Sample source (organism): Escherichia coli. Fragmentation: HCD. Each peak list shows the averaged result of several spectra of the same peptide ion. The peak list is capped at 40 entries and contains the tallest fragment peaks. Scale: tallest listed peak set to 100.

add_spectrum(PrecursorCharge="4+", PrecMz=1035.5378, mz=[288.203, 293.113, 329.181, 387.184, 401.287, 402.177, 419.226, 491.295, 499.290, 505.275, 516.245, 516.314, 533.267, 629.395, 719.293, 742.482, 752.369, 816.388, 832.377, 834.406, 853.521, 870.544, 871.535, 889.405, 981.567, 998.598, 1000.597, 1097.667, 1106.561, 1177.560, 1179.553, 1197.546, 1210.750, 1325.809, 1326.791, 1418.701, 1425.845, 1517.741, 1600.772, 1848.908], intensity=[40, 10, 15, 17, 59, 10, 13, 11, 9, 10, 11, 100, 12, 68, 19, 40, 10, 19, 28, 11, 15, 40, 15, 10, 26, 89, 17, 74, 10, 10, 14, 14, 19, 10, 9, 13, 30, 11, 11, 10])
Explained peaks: 288.203 y2 +LR, 401.287 y3 +L, 516.314 y4 +D, 629.395 y5 +L, 742.482 y6 +L, 870.544 y7 +Q, 998.598 y8 +Q, 1097.667 y9 +V, 1210.750 y10 +L, 1425.845 y12 +TN, 533.267 b5, 834.406 b8 +DSV, 1197.546 b11 +YEA, 499.290 y4-NH3, 853.521 y7-NH3, 491.295 y8-NH3²⁺, 402.177 b4-H2O, 516.245 b5-NH3, 816.388 b8-H2O, 505.275 a5, 293.113 int(YE), 329.181 int(TNL), 387.184 int(TGID), 419.226 int(FTGI), 871.535 y7+i
Putative IDs:
1. NFTGIDSVYEAPESAEIHLNGEQLVTNLVQQLLDLLR, probability 90%
Formula: C183H292N48O61
Calculated mass: 4138.1223 Da
Intensity explained: 78%
Source protein: Adenylyl-sulfate kinase (cysC, P0A6J1)
Position in protein: 158-194
Taxon: Escherichia coli
Residues the ladder does not order: N1-I5, D6-V8, Y9-A11, P12-V25, T26-N27, L36-R37